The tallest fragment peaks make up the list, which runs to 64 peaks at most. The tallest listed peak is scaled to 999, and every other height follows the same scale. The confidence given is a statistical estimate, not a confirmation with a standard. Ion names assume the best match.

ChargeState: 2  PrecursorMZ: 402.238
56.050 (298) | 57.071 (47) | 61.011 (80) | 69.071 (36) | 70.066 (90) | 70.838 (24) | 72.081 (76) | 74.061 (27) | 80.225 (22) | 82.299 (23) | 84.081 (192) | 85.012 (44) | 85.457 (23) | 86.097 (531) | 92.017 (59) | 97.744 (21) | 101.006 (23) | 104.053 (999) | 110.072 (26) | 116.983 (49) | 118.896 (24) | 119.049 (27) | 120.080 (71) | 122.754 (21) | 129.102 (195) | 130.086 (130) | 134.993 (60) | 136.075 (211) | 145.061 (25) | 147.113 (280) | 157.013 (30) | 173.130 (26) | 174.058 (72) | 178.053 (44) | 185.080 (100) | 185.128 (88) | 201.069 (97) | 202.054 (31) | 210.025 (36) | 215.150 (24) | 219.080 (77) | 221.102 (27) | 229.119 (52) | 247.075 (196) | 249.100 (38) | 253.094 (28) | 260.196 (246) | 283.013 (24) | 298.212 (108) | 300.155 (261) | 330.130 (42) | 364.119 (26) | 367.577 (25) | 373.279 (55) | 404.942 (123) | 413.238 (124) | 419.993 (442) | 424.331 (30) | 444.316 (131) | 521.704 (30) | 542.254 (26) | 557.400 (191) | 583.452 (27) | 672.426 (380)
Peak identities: y1+ +K 147.113, y2+ +L 260.196, y3+ +L 373.279, y4+ +A 444.316, y5+ +I 557.400, y6+ +D 672.426, b2+ +MD 247.075, y1-H2O+ 129.102, y1-NH3+ 130.086, a2+ 219.080, int IA 185.128, int DI 229.119, int IAL 298.212, int DIA 300.155, int DIAL 413.238, imm K-NH3 84.081, imm L/I 86.097, imm M 104.053
Best candidate: MDIALLK (very high, 99%)
PTMs: none | Chemical formula: C36H66N8O10S | Calculated monoisotopic mass: 802.4623 Da | Bond coverage: 6 of 6 | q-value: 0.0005

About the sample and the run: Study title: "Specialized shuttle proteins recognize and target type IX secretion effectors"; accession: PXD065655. Organism of origin: Flavobacterium johnsoniae. Experimental condition: strain: CJ1827 (streptomycin-resistant derivative of ATCC 17061); material: cell lysate; medium: Casitone Yeast Extract (CYE); extract: anti-GFP co-immunoprecipitation after DSSO cross-linking. Enzyme used for proteolysis: trypsin. Mass spectrometer: Q Exactive Plus. The peak lists were processed by MaxQuant, which moves fragments of known charge to their 1+ m/z.